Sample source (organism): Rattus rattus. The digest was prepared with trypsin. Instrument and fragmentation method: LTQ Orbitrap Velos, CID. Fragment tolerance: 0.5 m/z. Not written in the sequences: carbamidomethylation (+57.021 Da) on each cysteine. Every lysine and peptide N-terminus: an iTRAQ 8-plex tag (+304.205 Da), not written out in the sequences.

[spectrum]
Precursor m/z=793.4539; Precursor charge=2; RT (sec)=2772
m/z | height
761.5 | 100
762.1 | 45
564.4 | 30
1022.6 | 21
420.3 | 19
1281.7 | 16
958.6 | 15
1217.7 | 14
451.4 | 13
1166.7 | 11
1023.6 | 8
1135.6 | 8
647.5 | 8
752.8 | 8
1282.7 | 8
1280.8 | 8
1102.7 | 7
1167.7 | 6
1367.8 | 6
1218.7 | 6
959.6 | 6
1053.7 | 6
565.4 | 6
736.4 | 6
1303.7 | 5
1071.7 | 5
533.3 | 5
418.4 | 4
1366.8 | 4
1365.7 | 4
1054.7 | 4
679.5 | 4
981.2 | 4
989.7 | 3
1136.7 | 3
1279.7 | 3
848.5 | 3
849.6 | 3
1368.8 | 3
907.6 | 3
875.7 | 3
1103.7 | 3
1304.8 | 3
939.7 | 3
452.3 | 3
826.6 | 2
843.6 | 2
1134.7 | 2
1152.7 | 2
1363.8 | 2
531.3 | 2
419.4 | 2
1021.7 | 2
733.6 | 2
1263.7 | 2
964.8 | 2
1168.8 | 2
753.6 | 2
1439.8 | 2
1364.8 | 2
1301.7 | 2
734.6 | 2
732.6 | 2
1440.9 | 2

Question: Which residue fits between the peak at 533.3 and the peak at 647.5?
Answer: The match is asparagine (N): gap 114.2, residue mass 114.0.

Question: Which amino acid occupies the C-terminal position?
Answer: Lysine, K.

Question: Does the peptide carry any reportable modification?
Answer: Yes, modified as follows: oxidation on M5.

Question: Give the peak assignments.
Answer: 564.4 = y2 | 1022.6 = b6 | 420.3 = b1 | 451.4 = y1 | 1166.7 = y7 | 1023.6 = b6 isotope | 1135.6 = b7 | 647.5 = b3 | 1167.7 = y7 isotope | 1053.7 = y6 | 565.4 = y2 isotope | 533.3 = b2 | 1054.7 = y6 isotope | 679.5 = y3 | 1136.7 = b7 isotope | 907.6 = b5 | 939.7 = y5 | 452.3 = y1 isotope | 826.6 = y4 | 732.6 = a4

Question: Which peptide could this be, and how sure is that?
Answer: DLNLM(+15.99)DIK - 99%

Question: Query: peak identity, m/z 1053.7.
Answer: The ion y6 accounts for m/z 1053.7: the last 6 residues (NLMDIK), charge 1+.

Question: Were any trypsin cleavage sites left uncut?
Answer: No missed cleavages.

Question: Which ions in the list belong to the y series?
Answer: y1, y2, y3, y4, y5, y6 and y7.

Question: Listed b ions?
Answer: b1, b2, b3, b5, b6 and b7.